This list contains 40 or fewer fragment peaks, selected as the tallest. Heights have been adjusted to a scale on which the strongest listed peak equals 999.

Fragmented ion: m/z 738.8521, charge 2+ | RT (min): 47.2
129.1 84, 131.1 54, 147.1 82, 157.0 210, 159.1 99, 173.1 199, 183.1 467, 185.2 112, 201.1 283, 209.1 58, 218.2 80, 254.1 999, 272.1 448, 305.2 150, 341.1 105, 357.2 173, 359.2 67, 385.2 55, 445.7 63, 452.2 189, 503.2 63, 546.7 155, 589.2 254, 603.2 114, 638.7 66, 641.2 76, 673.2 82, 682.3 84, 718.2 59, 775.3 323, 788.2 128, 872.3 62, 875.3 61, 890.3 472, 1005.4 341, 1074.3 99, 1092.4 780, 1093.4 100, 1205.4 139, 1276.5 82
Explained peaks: y1-H2O 129.1, y1 147.1, a2 173.1, b2-H2O 183.1, b2 201.1, y2 218.2, b3-H2O 254.1, b3 272.1, y3 305.2, a4 357.2, b4 385.2, y8 2+ 445.7, y4 452.2, y9 2+ 503.2, y10 2+ 546.7, y5 589.2, y11 2+ 603.2, y12 2+ 638.7, y13-H2O 2+ 673.2, y13 2+ 682.3, y6 718.2, y7 775.3, y8-H2O 872.3, y8 890.3, y9 1005.4, y10-H2O 1074.3, y10 1092.4, y10 isotope 1093.4, y11 1205.4, y12 1276.5
Best match: ISALSDN[Deamidated]GEHFSAK 0.99
Mods: deamidation on N7
Precursor mass error: +0.3 ppm
Cleavages seen: 13 of 13
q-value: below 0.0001
Order not fixed by the main ion series: none

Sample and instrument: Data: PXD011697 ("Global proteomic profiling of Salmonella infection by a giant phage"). The sample was taken from Salmonella phage SPN3US. Recorded for this sample: material: cells; medium: M9CA medium with glucose. Digest: trypsin. These spectra were measured on Orbitrap Fusion Lumos. Fragment masses are of low resolution, good to about 0.5 m/z.